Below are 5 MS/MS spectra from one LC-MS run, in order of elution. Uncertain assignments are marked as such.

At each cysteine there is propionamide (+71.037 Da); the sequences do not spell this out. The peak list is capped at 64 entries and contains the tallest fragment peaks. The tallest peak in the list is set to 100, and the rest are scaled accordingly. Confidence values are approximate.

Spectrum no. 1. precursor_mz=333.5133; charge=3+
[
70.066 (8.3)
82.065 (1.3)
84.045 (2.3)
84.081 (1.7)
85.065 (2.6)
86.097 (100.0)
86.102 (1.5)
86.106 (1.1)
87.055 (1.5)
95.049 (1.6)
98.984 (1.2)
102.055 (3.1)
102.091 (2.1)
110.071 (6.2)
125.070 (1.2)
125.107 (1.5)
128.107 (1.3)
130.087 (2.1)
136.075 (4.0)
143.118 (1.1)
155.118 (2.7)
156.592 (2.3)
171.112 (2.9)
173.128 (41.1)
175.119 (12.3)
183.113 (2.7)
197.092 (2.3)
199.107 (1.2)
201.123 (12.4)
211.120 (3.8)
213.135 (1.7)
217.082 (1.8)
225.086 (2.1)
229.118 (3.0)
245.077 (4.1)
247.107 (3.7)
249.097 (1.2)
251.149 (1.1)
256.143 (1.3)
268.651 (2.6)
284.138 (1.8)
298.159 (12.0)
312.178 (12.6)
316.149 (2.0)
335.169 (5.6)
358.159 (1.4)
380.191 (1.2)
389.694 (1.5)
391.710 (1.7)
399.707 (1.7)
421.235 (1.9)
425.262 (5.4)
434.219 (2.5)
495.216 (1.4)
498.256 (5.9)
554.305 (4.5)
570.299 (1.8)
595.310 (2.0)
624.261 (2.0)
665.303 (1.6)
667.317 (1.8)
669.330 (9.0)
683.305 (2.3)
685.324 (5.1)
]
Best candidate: not identified

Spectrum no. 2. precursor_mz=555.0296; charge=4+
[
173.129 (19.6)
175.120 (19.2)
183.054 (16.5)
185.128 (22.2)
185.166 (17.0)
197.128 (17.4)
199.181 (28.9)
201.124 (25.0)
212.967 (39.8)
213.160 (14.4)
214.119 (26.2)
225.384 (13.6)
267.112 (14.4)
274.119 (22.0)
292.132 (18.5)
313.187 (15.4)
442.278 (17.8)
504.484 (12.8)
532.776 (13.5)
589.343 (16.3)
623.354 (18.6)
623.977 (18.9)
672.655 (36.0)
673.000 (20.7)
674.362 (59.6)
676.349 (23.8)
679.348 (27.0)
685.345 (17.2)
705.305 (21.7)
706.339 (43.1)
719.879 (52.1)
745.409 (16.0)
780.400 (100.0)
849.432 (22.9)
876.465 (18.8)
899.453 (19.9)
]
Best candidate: VTM(+15.99)ATHPDGFRLEGPLATMR with an M+1 precursor (85%)
Calculated monoisotopic mass: 2215.0878 Da
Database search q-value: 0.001
Protein's organism: Bos taurus
Assignments:
[
173.129 (19.6) "a2"
175.120 (19.2) "y1"
183.054 (16.5) "n/a"
185.128 (22.2) "n/a"
185.166 (17.0) "n/a"
197.128 (17.4) "n/a"
199.181 (28.9) "n/a"
201.124 (25.0) "b2"
212.967 (39.8) "n/a"
213.160 (14.4) "n/a"
214.119 (26.2) "n/a"
225.384 (13.6) "n/a"
267.112 (14.4) "n/a"
274.119 (22.0) "n/a"
292.132 (18.5) "n/a"
313.187 (15.4) "n/a"
442.278 (17.8) "n/a"
504.484 (12.8) "n/a"
532.776 (13.5) "n/a"
589.343 (16.3) "n/a"
623.354 (18.6) "n/a"
623.977 (18.9) "n/a"
672.655 (36.0) "y18+++"
673.000 (20.7) "n/a"
674.362 (59.6) "y12++"
676.349 (23.8) "n/a"
679.348 (27.0) "n/a"
685.345 (17.2) "n/a"
705.305 (21.7) "n/a"
706.339 (43.1) "y19+++"
719.879 (52.1) "n/a"
745.409 (16.0) "y7"
780.400 (100.0) "y14++"
849.432 (22.9) "n/a"
876.465 (18.8) "n/a"
899.453 (19.9) "y16++"
]

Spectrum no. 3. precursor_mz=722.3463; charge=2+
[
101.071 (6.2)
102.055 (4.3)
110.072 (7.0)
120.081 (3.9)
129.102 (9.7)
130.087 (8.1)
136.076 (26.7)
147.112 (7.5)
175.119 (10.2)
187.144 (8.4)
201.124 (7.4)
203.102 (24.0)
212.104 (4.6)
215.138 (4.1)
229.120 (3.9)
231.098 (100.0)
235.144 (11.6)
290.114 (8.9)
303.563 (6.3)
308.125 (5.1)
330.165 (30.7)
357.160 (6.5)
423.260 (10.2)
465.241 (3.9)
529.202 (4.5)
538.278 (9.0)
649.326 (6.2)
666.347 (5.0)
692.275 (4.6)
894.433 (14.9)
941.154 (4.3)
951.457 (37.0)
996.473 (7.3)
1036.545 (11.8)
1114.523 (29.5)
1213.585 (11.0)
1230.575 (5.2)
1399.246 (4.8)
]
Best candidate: TEVYGPMQN(+0.98)YLK (95%)
Calculated monoisotopic mass: 1442.6752 Da
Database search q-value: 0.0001
Protein's organism: Bos taurus
Assignments:
[
101.071 (6.2) "Imm-Q"
102.055 (4.3) "Imm-E"
110.072 (7.0) "n/a"
120.081 (3.9) "n/a"
129.102 (9.7) "y1-H2O"
130.087 (8.1) "y1-NH3"
136.076 (26.7) "Imm-Y"
147.112 (7.5) "y1"
175.119 (10.2) "n/a"
187.144 (8.4) "n/a"
201.124 (7.4) "internal EV-CO"
203.102 (24.0) "a2"
212.104 (4.6) "n/a"
215.138 (4.1) "n/a"
229.120 (3.9) "internal EV"
231.098 (100.0) "b2"
235.144 (11.6) "n/a"
290.114 (8.9) "n/a"
303.563 (6.3) "n/a"
308.125 (5.1) "n/a"
330.165 (30.7) "b3"
357.160 (6.5) "internal PMQ"
423.260 (10.2) "y3"
465.241 (3.9) "n/a"
529.202 (4.5) "n/a"
538.278 (9.0) "y4"
649.326 (6.2) "y5-NH3"
666.347 (5.0) "y5"
692.275 (4.6) "n/a"
894.433 (14.9) "y7"
941.154 (4.3) "n/a"
951.457 (37.0) "y8"
996.473 (7.3) "n/a"
1036.545 (11.8) "n/a"
1114.523 (29.5) "y9"
1213.585 (11.0) "y10"
1230.575 (5.2) "n/a"
1399.246 (4.8) "n/a"
]

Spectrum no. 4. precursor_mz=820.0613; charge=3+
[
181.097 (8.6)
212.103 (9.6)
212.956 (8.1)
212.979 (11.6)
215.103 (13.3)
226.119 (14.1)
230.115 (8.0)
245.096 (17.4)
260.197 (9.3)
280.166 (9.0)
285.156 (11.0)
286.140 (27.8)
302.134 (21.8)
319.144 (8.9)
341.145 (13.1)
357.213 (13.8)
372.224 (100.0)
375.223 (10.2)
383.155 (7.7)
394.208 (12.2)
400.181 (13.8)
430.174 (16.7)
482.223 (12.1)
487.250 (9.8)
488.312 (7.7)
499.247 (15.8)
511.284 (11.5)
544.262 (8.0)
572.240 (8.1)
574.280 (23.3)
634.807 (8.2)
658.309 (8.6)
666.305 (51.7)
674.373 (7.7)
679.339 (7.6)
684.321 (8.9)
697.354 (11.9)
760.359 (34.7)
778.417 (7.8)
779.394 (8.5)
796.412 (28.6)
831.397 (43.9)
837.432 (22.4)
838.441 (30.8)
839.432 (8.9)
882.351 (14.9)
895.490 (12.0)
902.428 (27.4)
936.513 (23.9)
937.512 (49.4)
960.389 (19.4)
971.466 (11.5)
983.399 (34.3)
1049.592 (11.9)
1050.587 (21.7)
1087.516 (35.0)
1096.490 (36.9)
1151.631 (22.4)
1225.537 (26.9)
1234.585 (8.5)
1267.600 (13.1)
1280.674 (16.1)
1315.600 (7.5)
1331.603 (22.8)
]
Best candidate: VN(+0.98)AVNPTVVMTPM(+15.99)GQAAWSDPQK (90%)
Calculated monoisotopic mass: 2457.1668 Da
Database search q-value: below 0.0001
Protein's organism: Bos taurus
Assignments:
[
181.097 (8.6) "n/a"
212.103 (9.6) "internal NP"
212.956 (8.1) "n/a"
212.979 (11.6) "n/a"
215.103 (13.3) "b2"
226.119 (14.1) "internal PQ"
230.115 (8.0) "n/a"
245.096 (17.4) "internal PM(+15.99)"
260.197 (9.3) "n/a"
280.166 (9.0) "n/a"
285.156 (11.0) "internal AVN"
286.140 (27.8) "b3"
302.134 (21.8) "n/a"
319.144 (8.9) "n/a"
341.145 (13.1) "internal DPQ"
357.213 (13.8) "n/a"
372.224 (100.0) "y3"
375.223 (10.2) "n/a"
383.155 (7.7) "n/a"
394.208 (12.2) "n/a"
400.181 (13.8) "internal N(+0.98)AVN"
430.174 (16.7) "internal PM(+15.99)GQ"
482.223 (12.1) "b5-NH3"
487.250 (9.8) "y4"
488.312 (7.7) "n/a"
499.247 (15.8) "b5"
511.284 (11.5) "n/a"
544.262 (8.0) "y10++"
572.240 (8.1) "n/a"
574.280 (23.3) "y5"
634.807 (8.2) "n/a"
658.309 (8.6) "n/a"
666.305 (51.7) "y12++"
674.373 (7.7) "n/a"
679.339 (7.6) "b7-H2O"
684.321 (8.9) "n/a"
697.354 (11.9) "b7"
760.359 (34.7) "y6"
778.417 (7.8) "b8-H2O"
779.394 (8.5) "b8-NH3"
796.412 (28.6) "b8"
831.397 (43.9) "y7"
837.432 (22.4) "n/a"
838.441 (30.8) "n/a"
839.432 (8.9) "n/a"
882.351 (14.9) "n/a"
895.490 (12.0) "b9"
902.428 (27.4) "y8"
936.513 (23.9) "n/a"
937.512 (49.4) "n/a"
960.389 (19.4) "n/a"
971.466 (11.5) "y18-H2O++"
983.399 (34.3) "n/a"
1049.592 (11.9) "n/a"
1050.587 (21.7) "n/a"
1087.516 (35.0) "y10"
1096.490 (36.9) "n/a"
1151.631 (22.4) "n/a"
1225.537 (26.9) "n/a"
1234.585 (8.5) "n/a"
1267.600 (13.1) "y12-CH4SO"
1280.674 (16.1) "n/a"
1315.600 (7.5) "n/a"
1331.603 (22.8) "y12"
]

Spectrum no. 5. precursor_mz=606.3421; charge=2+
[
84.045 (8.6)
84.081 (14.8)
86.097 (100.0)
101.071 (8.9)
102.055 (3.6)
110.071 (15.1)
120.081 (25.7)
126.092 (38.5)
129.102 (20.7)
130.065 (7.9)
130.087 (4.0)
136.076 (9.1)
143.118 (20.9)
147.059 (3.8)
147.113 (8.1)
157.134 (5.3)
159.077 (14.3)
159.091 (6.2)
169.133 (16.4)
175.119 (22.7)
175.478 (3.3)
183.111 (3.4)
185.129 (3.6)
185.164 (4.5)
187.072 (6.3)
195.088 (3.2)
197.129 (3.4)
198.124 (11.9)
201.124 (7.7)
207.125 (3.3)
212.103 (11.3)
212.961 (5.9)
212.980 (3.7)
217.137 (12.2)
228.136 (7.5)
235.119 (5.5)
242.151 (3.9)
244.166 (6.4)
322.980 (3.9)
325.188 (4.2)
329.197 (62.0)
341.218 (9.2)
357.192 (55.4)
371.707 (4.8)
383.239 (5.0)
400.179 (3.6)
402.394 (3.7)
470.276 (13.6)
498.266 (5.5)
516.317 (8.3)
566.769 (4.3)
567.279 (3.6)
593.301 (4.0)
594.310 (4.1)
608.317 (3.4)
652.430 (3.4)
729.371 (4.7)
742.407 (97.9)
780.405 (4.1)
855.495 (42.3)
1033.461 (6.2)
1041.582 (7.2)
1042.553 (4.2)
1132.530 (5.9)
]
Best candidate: K(+42.01)WLPELVER (90%)
Calculated monoisotopic mass: 1210.6710 Da
Protein's organism: Bos taurus
Assignments:
[
84.045 (8.6) "Imm-E-H2O"
84.081 (14.8) "n/a"
86.097 (100.0) "Imm-L/I"
101.071 (8.9) "n/a"
102.055 (3.6) "Imm-E"
110.071 (15.1) "n/a"
120.081 (25.7) "n/a"
126.092 (38.5) "Imm-K(ac)-NH3"
129.102 (20.7) "n/a"
130.065 (7.9) "n/a"
130.087 (4.0) "n/a"
136.076 (9.1) "n/a"
143.118 (20.9) "a1"
147.059 (3.8) "n/a"
147.113 (8.1) "n/a"
157.134 (5.3) "n/a"
159.077 (14.3) "n/a"
159.091 (6.2) "Imm-W"
169.133 (16.4) "n/a"
175.119 (22.7) "y1"
175.478 (3.3) "n/a"
183.111 (3.4) "n/a"
185.129 (3.6) "n/a"
185.164 (4.5) "n/a"
187.072 (6.3) "n/a"
195.088 (3.2) "n/a"
197.129 (3.4) "n/a"
198.124 (11.9) "n/a"
201.124 (7.7) "n/a"
207.125 (3.3) "n/a"
212.103 (11.3) "n/a"
212.961 (5.9) "n/a"
212.980 (3.7) "n/a"
217.137 (12.2) "n/a"
228.136 (7.5) "n/a"
235.119 (5.5) "n/a"
242.151 (3.9) "n/a"
244.166 (6.4) "n/a"
322.980 (3.9) "n/a"
325.188 (4.2) "n/a"
329.197 (62.0) "a2"
341.218 (9.2) "n/a"
357.192 (55.4) "b2"
371.707 (4.8) "y6++"
383.239 (5.0) "n/a"
400.179 (3.6) "n/a"
402.394 (3.7) "n/a"
470.276 (13.6) "b3"
498.266 (5.5) "n/a"
516.317 (8.3) "y4"
566.769 (4.3) "n/a"
567.279 (3.6) "n/a"
593.301 (4.0) "n/a"
594.310 (4.1) "n/a"
608.317 (3.4) "n/a"
652.430 (3.4) "n/a"
729.371 (4.7) "n/a"
742.407 (97.9) "y6"
780.405 (4.1) "n/a"
855.495 (42.3) "y7"
1033.461 (6.2) "n/a"
1041.582 (7.2) "y8"
1042.553 (4.2) "n/a"
1132.530 (5.9) "n/a"
]

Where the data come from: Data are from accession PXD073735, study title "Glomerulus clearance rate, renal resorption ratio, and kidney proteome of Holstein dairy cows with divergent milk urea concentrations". Sample species: Bos taurus. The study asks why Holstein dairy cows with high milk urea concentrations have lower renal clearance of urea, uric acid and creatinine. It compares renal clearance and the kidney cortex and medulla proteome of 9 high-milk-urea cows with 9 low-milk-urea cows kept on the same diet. Sample conditions: strain: German Holstein; material: kidney cortex and medulla; medium: total mixed ration, 15% crude protein. Peptides were generated by digestion with trypsin. Note that the instrument was Q Exactive HF.